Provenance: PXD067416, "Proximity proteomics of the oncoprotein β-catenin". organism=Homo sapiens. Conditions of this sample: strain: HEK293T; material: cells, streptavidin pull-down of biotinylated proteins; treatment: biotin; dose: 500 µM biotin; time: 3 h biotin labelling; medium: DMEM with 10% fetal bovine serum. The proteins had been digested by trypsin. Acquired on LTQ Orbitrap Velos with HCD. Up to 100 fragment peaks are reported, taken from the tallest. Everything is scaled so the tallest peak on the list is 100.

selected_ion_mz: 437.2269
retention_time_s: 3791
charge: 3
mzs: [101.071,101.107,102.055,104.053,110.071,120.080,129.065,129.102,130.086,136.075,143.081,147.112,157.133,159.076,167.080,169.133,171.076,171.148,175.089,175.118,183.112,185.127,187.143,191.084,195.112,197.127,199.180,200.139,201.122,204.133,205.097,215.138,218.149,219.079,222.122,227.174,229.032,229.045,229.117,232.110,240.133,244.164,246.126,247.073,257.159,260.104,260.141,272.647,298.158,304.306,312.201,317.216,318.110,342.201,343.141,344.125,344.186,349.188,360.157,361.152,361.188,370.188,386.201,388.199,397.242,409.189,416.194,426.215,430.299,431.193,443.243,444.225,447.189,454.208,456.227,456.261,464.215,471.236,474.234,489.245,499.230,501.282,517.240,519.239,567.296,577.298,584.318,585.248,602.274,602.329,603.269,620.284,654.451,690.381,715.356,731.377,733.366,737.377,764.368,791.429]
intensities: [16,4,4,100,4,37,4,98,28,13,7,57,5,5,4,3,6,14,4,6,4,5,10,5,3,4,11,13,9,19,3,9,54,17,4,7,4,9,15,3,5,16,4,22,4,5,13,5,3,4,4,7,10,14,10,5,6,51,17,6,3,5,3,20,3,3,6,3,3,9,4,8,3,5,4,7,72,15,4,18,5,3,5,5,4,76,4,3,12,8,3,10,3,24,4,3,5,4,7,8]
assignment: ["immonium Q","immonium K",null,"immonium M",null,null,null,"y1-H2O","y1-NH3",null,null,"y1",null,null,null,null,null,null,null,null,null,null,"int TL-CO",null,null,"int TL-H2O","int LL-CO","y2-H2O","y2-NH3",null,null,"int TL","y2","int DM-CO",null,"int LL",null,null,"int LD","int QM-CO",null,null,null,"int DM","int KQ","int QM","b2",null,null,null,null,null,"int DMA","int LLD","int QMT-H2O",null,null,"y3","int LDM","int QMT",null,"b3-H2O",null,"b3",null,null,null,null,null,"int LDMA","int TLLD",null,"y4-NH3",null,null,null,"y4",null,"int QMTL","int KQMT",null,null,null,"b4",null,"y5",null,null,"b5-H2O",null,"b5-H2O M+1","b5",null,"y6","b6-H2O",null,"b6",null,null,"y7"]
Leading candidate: MKQMTLLDMAK, 0.99
Mods: none; Chemical formula: C55H100N14O16S3; Bond coverage: 9 of 10; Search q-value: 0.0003; From protein: Tyrosine-protein kinase BAZ1B (BAZ1B, Q9UIG0); Position in protein: 435-445; Order not fixed by the main ion series: M1-K2